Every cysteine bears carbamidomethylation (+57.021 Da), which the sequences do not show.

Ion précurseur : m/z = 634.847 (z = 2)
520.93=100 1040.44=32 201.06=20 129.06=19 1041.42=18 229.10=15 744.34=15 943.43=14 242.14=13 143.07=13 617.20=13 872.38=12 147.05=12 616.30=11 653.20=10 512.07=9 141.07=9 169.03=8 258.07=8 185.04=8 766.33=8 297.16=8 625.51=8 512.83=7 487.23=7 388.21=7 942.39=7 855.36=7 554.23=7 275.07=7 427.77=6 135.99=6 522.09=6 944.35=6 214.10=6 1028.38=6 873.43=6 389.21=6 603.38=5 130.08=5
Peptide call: VEPAQQEVIQK, 0.99
Modifications: none; Molecular formula: C55H93N15O19; Calculated monoisotopic mass: 1267.6772 Da; Share of listed intensity explained: 68%; Cleavages seen: 9 of 10; Measured neutral mass: 1267.679 Da
What each peak is: 147.05 = y1 +K; 275.07 = y2 +Q; 388.21 = y3 +I; 487.23 = y4 +V; 616.30 = y5 +E; 744.34 = y6 +Q; 872.38 = y7 +Q; 943.43 = y8 +A; 1040.44 = y9 +P; 520.93 = y9++; 229.10 = b2 +VE; 653.20 = b6; 129.06 = y1-H2O; 258.07 = y2-NH3; 855.36 = y7-NH3; 427.77 = y7-H2O++; 201.06 = a2; 873.43 = y7 13C; 944.35 = y8 13C; 1041.42 = y9 13C

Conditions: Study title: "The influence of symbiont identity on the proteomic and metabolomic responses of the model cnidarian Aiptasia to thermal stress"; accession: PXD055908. Sample origin: Exaiptasia diaphana. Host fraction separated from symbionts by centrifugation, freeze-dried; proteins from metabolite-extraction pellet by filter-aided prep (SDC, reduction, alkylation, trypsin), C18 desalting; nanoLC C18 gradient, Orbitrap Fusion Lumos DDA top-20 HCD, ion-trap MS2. The sample: material: host tissue fraction (symbionts removed). The digestion used trypsin. The spectra come from Orbitrap Fusion Lumos, and fragmentation was by HCD. The fragment scans are low resolution (about ±0.5 m/z).